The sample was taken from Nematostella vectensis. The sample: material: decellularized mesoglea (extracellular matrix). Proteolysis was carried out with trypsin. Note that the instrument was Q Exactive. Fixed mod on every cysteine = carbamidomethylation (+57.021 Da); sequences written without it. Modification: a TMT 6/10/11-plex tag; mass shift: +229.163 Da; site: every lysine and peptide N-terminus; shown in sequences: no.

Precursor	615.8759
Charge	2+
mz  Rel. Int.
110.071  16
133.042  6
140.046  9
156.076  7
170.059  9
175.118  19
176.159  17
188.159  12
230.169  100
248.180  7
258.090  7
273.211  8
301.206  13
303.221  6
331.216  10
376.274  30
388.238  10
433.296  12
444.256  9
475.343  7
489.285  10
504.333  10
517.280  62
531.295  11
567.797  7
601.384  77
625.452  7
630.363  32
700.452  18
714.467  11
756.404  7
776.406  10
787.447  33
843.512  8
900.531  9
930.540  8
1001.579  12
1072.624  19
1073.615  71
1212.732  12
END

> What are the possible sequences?
1. TGEIPAGK: 0.99

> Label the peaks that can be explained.
230.169 whole tag, 303.221 a1, 331.216 b1, 376.274 y1, 388.238 b2, 433.296 y2, 489.285 a3, 504.333 y3, 517.280 b3, 601.384 y4, 630.363 b4, 714.467 y5, 843.512 y6, 900.531 y7